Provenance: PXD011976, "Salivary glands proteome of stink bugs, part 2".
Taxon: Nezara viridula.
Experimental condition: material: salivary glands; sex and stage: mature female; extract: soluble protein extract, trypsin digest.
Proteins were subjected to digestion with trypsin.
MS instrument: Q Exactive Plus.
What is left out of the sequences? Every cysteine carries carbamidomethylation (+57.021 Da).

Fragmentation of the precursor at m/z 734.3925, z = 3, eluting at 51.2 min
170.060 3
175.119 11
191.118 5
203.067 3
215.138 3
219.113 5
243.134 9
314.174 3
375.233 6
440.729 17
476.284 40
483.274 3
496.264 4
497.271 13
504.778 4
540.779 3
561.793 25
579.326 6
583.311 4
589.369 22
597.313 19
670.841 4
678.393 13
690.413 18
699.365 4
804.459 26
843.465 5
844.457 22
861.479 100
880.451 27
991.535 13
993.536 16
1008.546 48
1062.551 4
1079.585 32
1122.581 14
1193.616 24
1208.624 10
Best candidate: KHEALVSDLEAFGNTITSLR
Confidence in the match: 0.99
Mods: none; Molecular formula: C96H157N27O32; Theoretical neutral mass: 2200.1488 Da; Mass error: +3.1 ppm; Bonds covered: 13 of 19; Taxon: Nezara viridula; Neutral mass: 2200.156 Da; Residues the ladder does not order: K1-L5, S7-D8, S18-L19
Identified fragments: 861.48 -> y8; 1008.55 -> y9; 476.28 -> y4; 1079.59 -> y10; 880.45 -> b8; 804.46 -> y7; 561.79 -> b10++; 1193.62 -> b11; 589.37 -> y5; 844.46 -> y8-NH3; 597.31 -> b11++; 690.41 -> y6; 440.73 -> b8++; 993.54 -> b9; 1122.58 -> b10; 678.39 -> b6; 497.27 -> b9++; 175.12 -> y1; 1208.62 -> y11; 243.13 -> internal-LE; 375.23 -> y3; 579.33 -> b5; 191.12 -> internal-AF-CO; 843.47 -> y8-H2O; 219.11 -> internal-AF; 496.26 -> y9-NH3++; 1062.55 -> y10-NH3; 670.84 -> b12++; 699.37 -> b13++; 504.78 -> y9++; 203.07 -> internal-SD; 314.17 -> internal-EAL; 215.14 -> internal-TI